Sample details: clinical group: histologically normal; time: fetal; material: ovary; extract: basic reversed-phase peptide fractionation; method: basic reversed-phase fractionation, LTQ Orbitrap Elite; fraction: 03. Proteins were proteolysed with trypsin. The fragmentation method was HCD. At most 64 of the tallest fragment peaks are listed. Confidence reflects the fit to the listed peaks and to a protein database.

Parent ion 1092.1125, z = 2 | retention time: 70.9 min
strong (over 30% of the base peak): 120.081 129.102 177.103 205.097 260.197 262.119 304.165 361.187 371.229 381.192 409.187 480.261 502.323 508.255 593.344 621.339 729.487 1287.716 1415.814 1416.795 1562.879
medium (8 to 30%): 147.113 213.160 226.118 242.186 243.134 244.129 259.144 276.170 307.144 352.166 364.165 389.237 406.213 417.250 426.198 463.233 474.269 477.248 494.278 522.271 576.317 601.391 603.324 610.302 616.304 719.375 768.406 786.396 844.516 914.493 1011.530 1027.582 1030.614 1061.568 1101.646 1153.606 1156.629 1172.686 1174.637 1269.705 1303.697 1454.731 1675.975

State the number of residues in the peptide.
Length: 20 residues.

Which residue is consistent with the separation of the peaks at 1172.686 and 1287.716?
gap=115.030; residue=aspartate (D); residue mass=115.027

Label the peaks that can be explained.
147.113 → y1
260.197 → y2
389.237 → y3
502.323 → y4
601.391 → y5
729.487 → y6
844.516 → y7
1030.614 → y9
1101.646 → y10
1172.686 → y11
1287.716 → y12
1415.814 → y13
1562.879 → y14
1675.975 → y15
205.097 → b2
262.119 → b3
409.187 → b4
508.255 → b5
621.339 → b6
768.406 → b7
1011.530 → b9
1153.606 → b11
1454.731 → b14
129.102 → y1-H2O
242.186 → y2-H2O
371.229 → y3-H2O
1269.705 → y12-H2O
603.324 → b6-H2O
177.103 → a2
381.192 → a4
480.261 → a5
593.344 → a6
213.160 → int. VL
243.134 → int. LE
244.129 → int. KD
276.170 → int. FK
304.165 → int. GFV
352.166 → int. FGF
417.250 → int. GFVL
120.081 → imm. F

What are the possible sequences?
1. GFGFVLFKDAASVDKVLELK	almost certain

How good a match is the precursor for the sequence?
+3.0 ppm, based on a calculated m/z of 1092.1092.